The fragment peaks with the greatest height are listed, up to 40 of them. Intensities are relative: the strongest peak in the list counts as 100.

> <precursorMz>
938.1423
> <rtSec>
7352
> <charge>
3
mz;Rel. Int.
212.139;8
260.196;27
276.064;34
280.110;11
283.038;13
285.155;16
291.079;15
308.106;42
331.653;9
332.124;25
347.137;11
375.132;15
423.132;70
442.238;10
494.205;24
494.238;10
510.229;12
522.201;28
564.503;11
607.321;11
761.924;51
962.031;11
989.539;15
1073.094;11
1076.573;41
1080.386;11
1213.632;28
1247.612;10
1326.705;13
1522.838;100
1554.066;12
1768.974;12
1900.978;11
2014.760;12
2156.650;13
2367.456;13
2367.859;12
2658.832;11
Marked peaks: 260.196: y2, 989.539: y9, 1076.573: y10, 1213.632: y11, 607.321: y11^2+, 1326.705: y12, 1522.838: y14, 761.924: y14^2+, 308.106: b2, 423.132: b3, 522.201: b4, 280.110: a2, 494.205: a4, 276.064: int C[Carbamidomethyl]D, 285.155: int LNG, 347.137: int NMT, 375.132: int C[Carbamidomethyl]DV
Peptide candidates:
- FC[Carbamidomethyl]DVEQNLNGIPVLHSGVQNMTVLK (prob. 90%)
Molecular formula: C122H198N34O38S2; Theoretical neutral mass: 2811.4048 Da; Mass error: +0.1 ppm; Backbone bonds with an ion: 9 of 24; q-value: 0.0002; Source protein: Uricase (uox, A0A671YRD6); Protein's organism: Sparus aurata; Measured neutral mass: 2811.405 Da; Order taken from the database: F1-C2, E5-I11, P12-V13, G17-V23, L24-K25

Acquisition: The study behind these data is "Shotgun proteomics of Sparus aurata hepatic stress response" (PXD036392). The sample derives from Sparus aurata. Recorded for this sample: material: liver; trial: net handling; time: 45 days. The sample was digested using trypsin. Note that the instrument was Q Exactive.